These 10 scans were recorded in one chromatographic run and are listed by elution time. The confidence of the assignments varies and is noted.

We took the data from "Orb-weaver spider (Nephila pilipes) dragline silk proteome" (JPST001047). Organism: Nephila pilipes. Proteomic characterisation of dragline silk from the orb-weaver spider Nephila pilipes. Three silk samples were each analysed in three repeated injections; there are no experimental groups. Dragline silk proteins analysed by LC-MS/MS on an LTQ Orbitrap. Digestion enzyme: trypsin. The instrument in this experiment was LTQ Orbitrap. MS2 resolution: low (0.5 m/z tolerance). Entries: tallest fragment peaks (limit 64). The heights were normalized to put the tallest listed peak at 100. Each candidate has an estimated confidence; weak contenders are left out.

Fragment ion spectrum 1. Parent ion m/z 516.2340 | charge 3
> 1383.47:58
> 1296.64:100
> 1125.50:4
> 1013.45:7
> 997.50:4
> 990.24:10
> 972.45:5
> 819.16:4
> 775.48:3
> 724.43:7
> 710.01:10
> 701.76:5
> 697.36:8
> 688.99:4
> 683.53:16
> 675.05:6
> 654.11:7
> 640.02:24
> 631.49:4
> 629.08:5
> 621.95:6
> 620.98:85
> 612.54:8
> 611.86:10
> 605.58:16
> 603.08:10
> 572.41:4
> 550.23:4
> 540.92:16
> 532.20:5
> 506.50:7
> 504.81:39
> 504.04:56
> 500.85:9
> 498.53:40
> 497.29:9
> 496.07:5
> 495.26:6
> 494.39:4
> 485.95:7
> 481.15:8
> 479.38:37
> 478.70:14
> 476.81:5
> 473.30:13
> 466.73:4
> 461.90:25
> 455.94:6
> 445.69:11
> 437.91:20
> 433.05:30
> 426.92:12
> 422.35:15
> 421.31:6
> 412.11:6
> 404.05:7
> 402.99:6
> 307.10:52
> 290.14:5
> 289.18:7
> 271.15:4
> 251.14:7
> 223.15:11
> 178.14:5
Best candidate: YSSEKEC(cam)LKN(deam)C(cam)K (confidence 0.99)
Theoretical neutral mass: 1545.6803 Da
Intensity explained: 50%
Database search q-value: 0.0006
Protein: Kunitz-type serine protease inhibitor A (NCL1_58485, A0A8X6TP97)
Order not shown by the fragments: C7-L8, C11-K12
Matched peaks:
| m/z | ion |
|---|---|
| 307.10 | y2 |
| 422.35 | y3 |
| 550.23 | y4 |
| 412.11 | y6^2+ |
| 476.81 | y7^2+ |
| 540.92 | y8^2+ |
| 605.58 | y9^2+ |
| 1296.64 | y10 |
| 433.05 | y10^3+ |
| 1383.47 | y11 |
| 251.14 | b2 |
| 724.43 | b6 |
| 997.50 | b8 |
| 1125.50 | b9 |
| 620.98 | b10^2+ |
| 640.02 | y10-18^2+ |
| 683.53 | y11-18^2+ |
| 611.86 | b10-18^2+ |
| 223.15 | a2 |

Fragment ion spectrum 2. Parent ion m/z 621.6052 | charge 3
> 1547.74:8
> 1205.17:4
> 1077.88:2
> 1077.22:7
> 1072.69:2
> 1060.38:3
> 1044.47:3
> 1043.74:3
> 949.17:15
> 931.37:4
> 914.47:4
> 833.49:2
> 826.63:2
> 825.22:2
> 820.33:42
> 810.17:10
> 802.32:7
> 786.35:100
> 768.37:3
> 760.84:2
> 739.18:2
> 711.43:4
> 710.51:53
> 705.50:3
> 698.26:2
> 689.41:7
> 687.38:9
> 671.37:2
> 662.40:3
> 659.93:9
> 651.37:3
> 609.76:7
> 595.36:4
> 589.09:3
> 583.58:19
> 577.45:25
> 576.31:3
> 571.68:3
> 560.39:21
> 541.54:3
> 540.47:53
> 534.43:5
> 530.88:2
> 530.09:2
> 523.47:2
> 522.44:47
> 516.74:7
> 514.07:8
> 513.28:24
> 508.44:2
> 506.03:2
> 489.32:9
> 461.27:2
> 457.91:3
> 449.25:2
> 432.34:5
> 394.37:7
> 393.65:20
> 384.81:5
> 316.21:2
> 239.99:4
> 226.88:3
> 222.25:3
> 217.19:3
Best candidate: DEAKTC(cam)DEKPEAGPC(cam)R (confidence 0.99)
Theoretical neutral mass: 1861.7935 Da
Intensity explained: 81%
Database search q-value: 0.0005
Protein: Kunitz-type serine protease inhibitor A (NCL1_58485, A0A8X6TP97)
Order not shown by the fragments: P14-R16
Matched peaks:
| m/z | ion |
|---|---|
| 432.34 | y3 |
| 489.32 | y4 |
| 560.39 | y5 |
| 689.41 | y6 |
| 786.35 | y7 |
| 393.65 | y7^2+ |
| 914.47 | y8 |
| 457.91 | y8^2+ |
| 522.44 | y9^2+ |
| 659.93 | y11^2+ |
| 710.51 | y12^2+ |
| 1547.74 | y13 |
| 516.74 | y13^3+ |
| 810.17 | y14^2+ |
| 540.47 | y14^3+ |
| 583.58 | y15^3+ |
| 316.21 | b3 |
| 705.50 | b6 |
| 820.33 | b7 |
| 949.17 | b8 |
| 671.37 | y6-18 |
| 768.37 | y7-18 |
| 513.28 | y9-18^2+ |
| 577.45 | y15-18^3+ |
| 687.38 | b6-18 |
| 802.32 | b7-18 |
| 931.37 | b8-18 |

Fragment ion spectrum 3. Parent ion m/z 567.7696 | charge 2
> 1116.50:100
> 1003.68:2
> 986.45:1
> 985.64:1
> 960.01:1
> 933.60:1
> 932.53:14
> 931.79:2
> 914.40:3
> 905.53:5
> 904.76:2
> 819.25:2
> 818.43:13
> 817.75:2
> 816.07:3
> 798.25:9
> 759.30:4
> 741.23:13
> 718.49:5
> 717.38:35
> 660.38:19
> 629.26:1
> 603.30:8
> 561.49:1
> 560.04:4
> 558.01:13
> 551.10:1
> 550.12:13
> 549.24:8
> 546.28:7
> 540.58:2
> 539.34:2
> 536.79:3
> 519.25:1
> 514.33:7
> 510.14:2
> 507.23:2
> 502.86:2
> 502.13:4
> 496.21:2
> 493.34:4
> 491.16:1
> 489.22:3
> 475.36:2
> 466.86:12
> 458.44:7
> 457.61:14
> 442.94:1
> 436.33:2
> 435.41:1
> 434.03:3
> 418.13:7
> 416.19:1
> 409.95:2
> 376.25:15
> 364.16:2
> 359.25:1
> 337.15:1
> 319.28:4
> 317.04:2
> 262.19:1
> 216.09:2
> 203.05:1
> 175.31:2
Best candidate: MANTGGGGLGGSR (confidence 0.99)
Theoretical neutral mass: 1133.5248 Da
Intensity explained: 46%
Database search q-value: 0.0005
Protein: Uncharacterized protein (NPIL_72661, A0A8X6MMH5)
Order not shown by the fragments: M1-A2, S12-R13
Matched peaks:
| m/z | ion |
|---|---|
| 262.19 | y2 |
| 319.28 | y3 |
| 376.25 | y4 |
| 489.22 | y5 |
| 546.28 | y6 |
| 603.30 | y7 |
| 660.38 | y8 |
| 717.38 | y9 |
| 818.43 | y10 |
| 932.53 | y11 |
| 466.86 | y11^2+ |
| 317.04 | b3 |
| 418.13 | b4 |
| 475.36 | b5 |
| 759.30 | b9 |
| 914.40 | y11-18 |
| 493.34 | y12-18^2+ |
| 514.33 | b6-18 |
| 741.23 | b9-18 |
| 798.25 | b10-18 |
| 718.49 | y9 isotope |
| 819.25 | y10 isotope |
| 933.60 | y11 isotope |

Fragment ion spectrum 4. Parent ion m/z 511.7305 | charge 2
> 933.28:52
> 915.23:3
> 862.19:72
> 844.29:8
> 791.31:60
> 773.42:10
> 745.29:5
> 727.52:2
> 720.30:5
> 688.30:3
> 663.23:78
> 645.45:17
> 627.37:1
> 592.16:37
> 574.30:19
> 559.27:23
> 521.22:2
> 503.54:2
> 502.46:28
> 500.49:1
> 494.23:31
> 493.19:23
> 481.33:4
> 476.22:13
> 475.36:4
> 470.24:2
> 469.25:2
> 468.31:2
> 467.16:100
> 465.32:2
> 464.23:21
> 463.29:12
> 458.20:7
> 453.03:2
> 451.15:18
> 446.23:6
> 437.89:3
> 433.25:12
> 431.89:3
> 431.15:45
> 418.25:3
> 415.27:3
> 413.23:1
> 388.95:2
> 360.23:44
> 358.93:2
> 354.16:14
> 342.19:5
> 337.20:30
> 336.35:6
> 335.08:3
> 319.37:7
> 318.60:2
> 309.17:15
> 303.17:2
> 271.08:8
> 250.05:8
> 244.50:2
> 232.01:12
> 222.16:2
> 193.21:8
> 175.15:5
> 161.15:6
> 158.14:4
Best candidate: GYGGEGAAGAAAA (confidence 0.99)
Theoretical neutral mass: 1021.4465 Da
Intensity explained: 60%
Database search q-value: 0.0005
Protein: Major ampullate spidroin 3C variant 1 (MaSp3C1, A0A8X6USJ2)
Order not shown by the fragments: G1-G3
Matched peaks:
| m/z | ion |
|---|---|
| 161.15 | y2 |
| 232.01 | y3 |
| 303.17 | y4 |
| 360.23 | y5 |
| 431.15 | y6 |
| 559.27 | y8 |
| 688.30 | y9 |
| 745.29 | y10 |
| 335.08 | b4 |
| 464.23 | b5 |
| 521.22 | b6 |
| 592.16 | b7 |
| 663.23 | b8 |
| 720.30 | b9 |
| 791.31 | b10 |
| 862.19 | b11 |
| 933.28 | b12 |
| 342.19 | y5-18 |
| 446.23 | b5-18 |
| 574.30 | b7-18 |
| 773.42 | b10-18 |
| 844.29 | b11-18 |
| 915.23 | b12-18 |
| 193.21 | a2 |
| 250.05 | a3 |
| 493.19 | a6 |
| 465.32 | b5 isotope |

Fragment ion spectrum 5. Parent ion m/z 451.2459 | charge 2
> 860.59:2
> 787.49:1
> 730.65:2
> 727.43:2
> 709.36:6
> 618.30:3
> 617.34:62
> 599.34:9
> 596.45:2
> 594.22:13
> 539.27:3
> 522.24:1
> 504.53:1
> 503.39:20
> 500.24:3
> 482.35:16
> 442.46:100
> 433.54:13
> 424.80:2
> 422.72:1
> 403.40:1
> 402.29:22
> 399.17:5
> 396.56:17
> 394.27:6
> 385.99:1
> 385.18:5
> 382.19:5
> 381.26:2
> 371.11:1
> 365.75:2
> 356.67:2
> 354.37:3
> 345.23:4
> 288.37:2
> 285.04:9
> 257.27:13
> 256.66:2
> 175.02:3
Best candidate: GGGLNTGGLR (confidence 0.99)
Theoretical neutral mass: 900.4777 Da
Intensity explained: 80%
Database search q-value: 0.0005
Protein: Uncharacterized protein (NPIL_72661, A0A8X6MMH5)
Order not shown by the fragments: G3-L4, G8-L9
Matched peaks:
| m/z | ion |
|---|---|
| 175.02 | y1 |
| 345.23 | y3 |
| 402.29 | y4 |
| 503.39 | y5 |
| 617.34 | y6 |
| 394.27 | y8^2+ |
| 285.04 | b4 |
| 399.17 | b5 |
| 500.24 | b6 |
| 727.43 | b9 |
| 599.34 | y6-18 |
| 382.19 | b5-17 |
| 482.35 | b6-18 |
| 539.27 | b7-18 |
| 709.36 | b9-18 |
| 257.27 | a4 |
| 442.46 | parent-18^2+ |
| 403.40 | y4 isotope |
| 504.53 | y5 isotope |
| 618.30 | y6 isotope |

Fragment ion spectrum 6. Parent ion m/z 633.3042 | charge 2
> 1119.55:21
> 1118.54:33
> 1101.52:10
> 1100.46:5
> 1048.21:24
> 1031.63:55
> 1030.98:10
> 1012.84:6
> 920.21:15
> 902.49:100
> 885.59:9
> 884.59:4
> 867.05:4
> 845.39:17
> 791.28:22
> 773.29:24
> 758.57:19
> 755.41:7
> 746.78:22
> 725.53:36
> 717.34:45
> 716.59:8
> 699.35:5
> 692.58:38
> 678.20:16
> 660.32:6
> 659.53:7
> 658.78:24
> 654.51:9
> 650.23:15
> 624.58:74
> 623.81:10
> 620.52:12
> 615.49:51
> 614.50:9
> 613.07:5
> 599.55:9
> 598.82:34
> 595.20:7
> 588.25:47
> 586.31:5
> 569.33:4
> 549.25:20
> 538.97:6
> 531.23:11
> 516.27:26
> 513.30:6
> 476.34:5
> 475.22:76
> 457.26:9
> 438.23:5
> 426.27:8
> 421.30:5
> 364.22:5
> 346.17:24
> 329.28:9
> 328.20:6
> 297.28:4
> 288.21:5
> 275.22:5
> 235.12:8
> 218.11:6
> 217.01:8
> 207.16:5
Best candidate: FSEGQEIEQAK (confidence 0.99)
Theoretical neutral mass: 1264.5935 Da
Intensity explained: 61%
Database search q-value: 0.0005
Protein: Spider venom protein (NPIL_327891, A0A8X6UUP1)
Order not shown by the fragments: A10-K11
Matched peaks:
| m/z | ion |
|---|---|
| 218.11 | y2 |
| 346.17 | y3 |
| 475.22 | y4 |
| 588.25 | y5 |
| 717.34 | y6 |
| 845.39 | y7 |
| 902.49 | y8 |
| 1031.63 | y9 |
| 516.27 | y9^2+ |
| 1118.54 | y10 |
| 235.12 | b2 |
| 364.22 | b3 |
| 421.30 | b4 |
| 549.25 | b5 |
| 678.20 | b6 |
| 791.28 | b7 |
| 920.21 | b8 |
| 328.20 | y3-18 |
| 457.26 | y4-18 |
| 699.35 | y6-18 |
| 1100.46 | y10-18 |
| 217.01 | b2-18 |
| 531.23 | b5-18 |
| 773.29 | b7-18 |
| 207.16 | a2 |
| 650.23 | a6 |
| 1101.52 | b10-18 or y10-17 |
| 624.58 | parent-18^2+ |
| 476.34 | y4 isotope |

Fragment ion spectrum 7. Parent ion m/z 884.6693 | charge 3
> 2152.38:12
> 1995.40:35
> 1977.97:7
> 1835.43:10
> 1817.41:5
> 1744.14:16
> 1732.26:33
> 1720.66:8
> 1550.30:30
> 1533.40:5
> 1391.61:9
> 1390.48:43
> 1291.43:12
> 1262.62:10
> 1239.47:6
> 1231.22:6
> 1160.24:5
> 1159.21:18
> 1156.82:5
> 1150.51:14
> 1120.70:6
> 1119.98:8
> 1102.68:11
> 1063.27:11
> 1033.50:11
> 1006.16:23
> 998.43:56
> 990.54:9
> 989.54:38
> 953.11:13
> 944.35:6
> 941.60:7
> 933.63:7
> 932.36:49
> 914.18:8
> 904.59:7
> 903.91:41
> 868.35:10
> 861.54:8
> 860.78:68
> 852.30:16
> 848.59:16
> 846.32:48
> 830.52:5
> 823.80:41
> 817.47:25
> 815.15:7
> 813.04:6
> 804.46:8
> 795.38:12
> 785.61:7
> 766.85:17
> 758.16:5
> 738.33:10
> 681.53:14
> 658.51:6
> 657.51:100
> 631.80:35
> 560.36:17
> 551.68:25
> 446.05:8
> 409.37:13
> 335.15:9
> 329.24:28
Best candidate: N(-nh3)GGQC(cam)SC(cam)VC(cam)GGGNVC(cam)GIDC(cam)PPQC(cam)R (confidence 0.45); else NGGQ(-nh3)C(cam)SC(cam)VC(cam)GGGNVC(cam)GIDC(cam)PPQC(cam)R (confidence 0.25)
The doubt is over which residue is modified.
Matched peaks for the leading candidate:
| m/z | ion |
|---|---|
| 335.15 | y2 |
| 560.36 | y4 |
| 657.51 | y5 |
| 329.24 | y5^2+ |
| 817.47 | y6 |
| 409.37 | y6^2+ |
| 932.36 | y7 |
| 1102.68 | y9 |
| 1262.62 | y10 |
| 631.80 | y10^2+ |
| 681.53 | y11^2+ |
| 738.33 | y12^2+ |
| 823.80 | y15^2+ |
| 903.91 | y16^2+ |
| 1033.50 | y18^2+ |
| 1156.82 | y20^2+ |
| 846.32 | b8 |
| 1006.16 | b9 |
| 1063.27 | b10 |
| 1291.43 | b13 |
| 1390.48 | b14 |
| 1550.30 | b15 |
| 804.46 | b16^2+ |
| 1720.66 | b17 |
| 860.78 | b17^2+ |
| 1835.43 | b18 |
| 1995.40 | b19 |
| 998.43 | b19^2+ |
| 1239.47 | b23^2+ |
| 446.05 | y3-17 |
| 914.18 | y7-18 |
| 944.35 | y17-18^2+ |
| 1533.40 | b15-17 |
| 989.54 | b19-18^2+ |
| 1150.51 | b22-18^2+ |
| 766.85 | y13^2+ or b15-18^2+ |
| 795.38 | y14^2+ or b16-18^2+ |
| 852.30 | b17-18^2+ or b17-17^2+ |
| 1159.21 | b22^2+ or b12-18 |
| 658.51 | y5 isotope |
| 1391.61 | b14 isotope |

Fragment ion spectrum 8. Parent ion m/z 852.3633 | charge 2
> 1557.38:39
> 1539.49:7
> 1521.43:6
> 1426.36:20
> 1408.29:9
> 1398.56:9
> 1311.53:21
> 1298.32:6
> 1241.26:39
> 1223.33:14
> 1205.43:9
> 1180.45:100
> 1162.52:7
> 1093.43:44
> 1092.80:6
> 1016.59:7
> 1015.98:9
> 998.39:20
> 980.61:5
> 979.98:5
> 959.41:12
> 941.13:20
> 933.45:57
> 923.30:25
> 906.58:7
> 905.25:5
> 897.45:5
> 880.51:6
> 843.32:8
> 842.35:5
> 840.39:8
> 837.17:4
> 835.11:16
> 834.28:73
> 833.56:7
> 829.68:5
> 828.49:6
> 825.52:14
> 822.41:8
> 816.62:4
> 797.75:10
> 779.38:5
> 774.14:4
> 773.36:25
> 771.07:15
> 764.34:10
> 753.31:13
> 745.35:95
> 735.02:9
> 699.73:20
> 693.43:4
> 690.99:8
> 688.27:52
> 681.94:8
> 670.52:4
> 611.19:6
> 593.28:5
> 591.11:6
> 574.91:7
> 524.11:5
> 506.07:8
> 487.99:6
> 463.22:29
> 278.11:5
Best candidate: ASFSMSC(cam)STGPQGQMK (confidence 0.99)
Theoretical neutral mass: 1702.7113 Da
Intensity explained: 66%
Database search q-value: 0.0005
Protein: Uncharacterized protein (NCL1_55217, A0A8X6NGN0)
Order not shown by the fragments: A1-S2, S8-T9, P11-Q12, Q14-M15
Matched peaks:
| m/z | ion |
|---|---|
| 463.22 | y4 |
| 688.27 | y6 |
| 745.35 | y7 |
| 933.45 | y9 |
| 1093.43 | y10 |
| 1180.45 | y11 |
| 1311.53 | y12 |
| 1398.56 | y13 |
| 699.73 | y13^2+ |
| 773.36 | y14^2+ |
| 524.11 | b5 |
| 611.19 | b6 |
| 771.07 | b7 |
| 959.41 | b9 |
| 1241.26 | b12 |
| 1298.32 | b13 |
| 1557.38 | b15 |
| 828.49 | y8-18 |
| 1162.52 | y11-18 |
| 764.34 | y14-18^2+ |
| 506.07 | b5-18 |
| 593.28 | b6-18 |
| 753.31 | b7-18 |
| 840.39 | b8-18 |
| 998.39 | b10-18 |
| 1223.33 | b12-18 |
| 1539.49 | b15-18 |
| 843.32 | parent-18^2+ |

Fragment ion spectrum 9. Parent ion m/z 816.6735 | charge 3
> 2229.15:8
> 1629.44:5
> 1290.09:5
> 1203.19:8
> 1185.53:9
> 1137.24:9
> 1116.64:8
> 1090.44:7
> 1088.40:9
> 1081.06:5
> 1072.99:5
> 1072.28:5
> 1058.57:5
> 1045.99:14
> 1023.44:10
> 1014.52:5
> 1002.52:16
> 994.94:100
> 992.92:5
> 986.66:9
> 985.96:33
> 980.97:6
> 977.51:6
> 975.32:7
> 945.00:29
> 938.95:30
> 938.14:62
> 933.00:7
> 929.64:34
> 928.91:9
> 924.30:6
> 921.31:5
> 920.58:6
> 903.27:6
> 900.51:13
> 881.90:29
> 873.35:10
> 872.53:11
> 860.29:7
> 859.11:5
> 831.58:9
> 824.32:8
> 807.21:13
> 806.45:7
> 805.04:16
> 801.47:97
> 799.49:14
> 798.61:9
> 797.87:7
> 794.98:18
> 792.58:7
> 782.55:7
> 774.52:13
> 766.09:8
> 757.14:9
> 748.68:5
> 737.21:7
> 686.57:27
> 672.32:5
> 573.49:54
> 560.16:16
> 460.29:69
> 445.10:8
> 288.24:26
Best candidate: DNQSDN(deam)GQDDN(deam)DNNVDILGDLR (confidence 0.45); else DNQSDN(deam)GQDDNDN(deam)NVDILGDLR (confidence 0.35); else DNQSDN(deam)GQDDNDNN(deam)VDILGDLR (confidence 0.05); else DNQSDNGQ(deam)DDN(deam)DNNVDILGDLR (confidence 0.05)
The doubt is over which residue is modified.
Protein: Uncharacterized protein (NPIL_72661, A0A8X6MMH5)
Matched peaks for the leading candidate:
| m/z | ion |
|---|---|
| 288.24 | y2 |
| 460.29 | y4 |
| 573.49 | y5 |
| 686.57 | y6 |
| 801.47 | y7 |
| 900.51 | y8 |
| 737.21 | y13^2+ |
| 794.98 | y14^2+ |
| 859.11 | y15^2+ |
| 945.00 | y17^2+ |
| 1002.52 | y18^2+ |
| 1045.99 | y19^2+ |
| 445.10 | b4 |
| 560.16 | b5 |
| 860.29 | b8 |
| 975.32 | b9 |
| 1090.44 | b10 |
| 824.32 | b15^2+ |
| 881.90 | b16^2+ |
| 938.14 | b17^2+ |
| 994.94 | b18^2+ |
| 1023.44 | b19^2+ |
| 1081.06 | b20^2+ |
| 1137.24 | b21^2+ |
| 929.64 | b17-18^2+ |
| 985.96 | b18-18^2+ |

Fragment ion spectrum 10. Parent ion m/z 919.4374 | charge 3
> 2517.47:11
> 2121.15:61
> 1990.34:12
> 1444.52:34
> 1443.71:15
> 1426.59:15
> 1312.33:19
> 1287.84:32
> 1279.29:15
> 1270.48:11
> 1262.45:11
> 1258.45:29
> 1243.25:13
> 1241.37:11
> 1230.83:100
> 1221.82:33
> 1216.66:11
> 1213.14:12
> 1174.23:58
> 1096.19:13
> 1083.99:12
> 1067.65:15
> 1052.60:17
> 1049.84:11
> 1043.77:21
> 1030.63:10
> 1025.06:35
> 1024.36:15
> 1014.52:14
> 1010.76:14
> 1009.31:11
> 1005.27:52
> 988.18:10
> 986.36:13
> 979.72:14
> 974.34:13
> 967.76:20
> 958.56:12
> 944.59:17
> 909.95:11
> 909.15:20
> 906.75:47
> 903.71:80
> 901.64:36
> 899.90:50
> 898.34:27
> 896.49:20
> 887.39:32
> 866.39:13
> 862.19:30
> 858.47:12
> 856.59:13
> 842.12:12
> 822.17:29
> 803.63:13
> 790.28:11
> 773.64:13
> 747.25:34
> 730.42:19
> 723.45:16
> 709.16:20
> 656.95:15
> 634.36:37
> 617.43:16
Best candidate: YSNIGVIDYSTVGETN(deam)GYLSNVLGGY (confidence 0.90)
Theoretical neutral mass: 2755.2865 Da
Intensity explained: 36%
Protein: Major ampullate spidroin 3C variant 1 (MaSp3C1, A0A8X6USJ2)
Order not shown by the fragments: Y1-V6, Y9-V12, G13-E14, T15-Y18, N21-V22
Matched peaks:
| m/z | ion |
|---|---|
| 709.16 | y7 |
| 822.17 | y8 |
| 1258.45 | y12 |
| 1444.52 | y14 |
| 634.36 | b6 |
| 747.25 | b7 |
| 862.19 | b8 |
| 1312.33 | b12 |
| 656.95 | b12^2+ |
| 967.76 | b18^2+ |
| 1067.65 | b20^2+ |
| 1174.23 | b22^2+ |
| 1230.83 | b23^2+ |
| 1287.84 | b25^2+ |
| 1241.37 | y12-17 |
| 1221.82 | b23-18^2+ |
| 1024.36 | b19^2+ or y10-18 |